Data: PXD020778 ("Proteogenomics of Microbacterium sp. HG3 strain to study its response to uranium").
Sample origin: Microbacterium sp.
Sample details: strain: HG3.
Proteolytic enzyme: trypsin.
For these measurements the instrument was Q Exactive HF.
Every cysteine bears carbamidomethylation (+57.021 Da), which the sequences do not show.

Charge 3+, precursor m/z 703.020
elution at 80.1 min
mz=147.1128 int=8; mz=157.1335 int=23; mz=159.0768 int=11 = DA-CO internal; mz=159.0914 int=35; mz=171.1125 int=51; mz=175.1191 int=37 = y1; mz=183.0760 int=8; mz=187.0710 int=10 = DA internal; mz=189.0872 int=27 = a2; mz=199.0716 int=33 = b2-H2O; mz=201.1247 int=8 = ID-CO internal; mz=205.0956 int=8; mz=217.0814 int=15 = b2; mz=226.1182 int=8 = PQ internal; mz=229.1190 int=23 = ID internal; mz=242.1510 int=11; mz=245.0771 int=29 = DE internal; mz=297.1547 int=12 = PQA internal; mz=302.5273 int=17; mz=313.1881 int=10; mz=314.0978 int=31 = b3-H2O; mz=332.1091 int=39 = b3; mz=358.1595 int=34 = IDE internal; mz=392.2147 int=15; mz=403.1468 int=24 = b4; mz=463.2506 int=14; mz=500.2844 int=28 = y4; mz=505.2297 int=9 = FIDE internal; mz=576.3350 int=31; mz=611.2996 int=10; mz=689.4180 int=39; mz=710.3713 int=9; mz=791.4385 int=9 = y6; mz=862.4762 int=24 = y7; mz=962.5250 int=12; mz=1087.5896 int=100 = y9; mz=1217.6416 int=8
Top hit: DTDAFIDEIPQAYKPIDR, probability 90%
Mods: none | Molecular formula: C94H143N23O32 | Share of listed intensity explained: 62% | Cleavages seen: 8 of 17 | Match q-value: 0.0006